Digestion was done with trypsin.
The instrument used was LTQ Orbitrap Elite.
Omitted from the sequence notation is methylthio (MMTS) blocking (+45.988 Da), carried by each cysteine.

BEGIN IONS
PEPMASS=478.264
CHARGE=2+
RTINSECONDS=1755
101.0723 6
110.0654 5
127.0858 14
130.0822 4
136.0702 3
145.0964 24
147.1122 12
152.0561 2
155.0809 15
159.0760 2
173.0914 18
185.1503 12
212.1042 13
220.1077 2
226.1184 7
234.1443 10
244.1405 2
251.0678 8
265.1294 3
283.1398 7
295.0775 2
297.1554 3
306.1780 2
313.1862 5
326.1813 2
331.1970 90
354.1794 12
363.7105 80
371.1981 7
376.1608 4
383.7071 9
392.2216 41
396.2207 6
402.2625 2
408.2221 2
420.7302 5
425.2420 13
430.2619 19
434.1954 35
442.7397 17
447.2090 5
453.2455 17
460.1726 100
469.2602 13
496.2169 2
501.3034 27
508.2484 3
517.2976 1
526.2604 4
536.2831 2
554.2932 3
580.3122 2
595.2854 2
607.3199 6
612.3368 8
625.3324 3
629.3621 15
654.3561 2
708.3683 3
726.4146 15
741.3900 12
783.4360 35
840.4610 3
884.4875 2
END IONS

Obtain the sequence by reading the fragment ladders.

The neutral mass calculated from the precursor m/z 478.264 and charge 2+ is 954.513 Da.

With water plus a proton (19.018) as the starting point, the y ladder from the C-terminus reads:
y1 147.1122: +128.0944 = K
y2 234.1443: +87.0321 = S
y3 331.1970: +97.0527 = P
y4 430.2619: +99.0649 = V
y5 501.3034: +71.0415 = A
y6 629.3621: +128.0587 = Q
y7 726.4146: +97.0525 = P
y8 783.4360: +57.0214 = G
y9 884.4875: +101.0515 = T
Subtracting the last y ion from MH+: 71.03 = A

b series read N-terminus first; origin at a proton (1.007):
b2 173.0914: +172.0841 = a gap consistent with A + T
b ion 526.2604: +353.1690 = residues left unassigned
b ion 625.3324: +99.0720 = V
Whole peptide (MH+, less water) minus the last b ion: 312.18 = residues left unassigned

It matches ATGPQAVPSK, which is 954.513 Da by calculation.

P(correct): 99%
Identified fragments: immonium Q 101.0723 | a2 145.0964 | y1 147.1122 | b2-H2O 155.0809 | int TG 159.0760 | b2 173.0914 | b3-H2O 212.1042 | int PQ 226.1184 | y2 234.1443 | int GPQ 283.1398 | int PQA 297.1554 | y6-H2O++ 306.1780 | y3-H2O 313.1862 | y3 331.1970 | int GPQA 354.1794 | y7++ 363.7105 | y8-NH3++ 383.7071 | y8++ 392.2216 | int PQAV 396.2207 | y4 430.2619 | y9++ 442.7397 | precursor-H2O++ 469.2602 | y5 501.3034 | b6-H2O 508.2484 | b6 526.2604 | int PQAVPS 580.3122 | b7-H2O 607.3199 | y6-NH3 612.3368 | b7 625.3324 | y6 629.3621 | y7 726.4146 | y8 783.4360 | y9 884.4875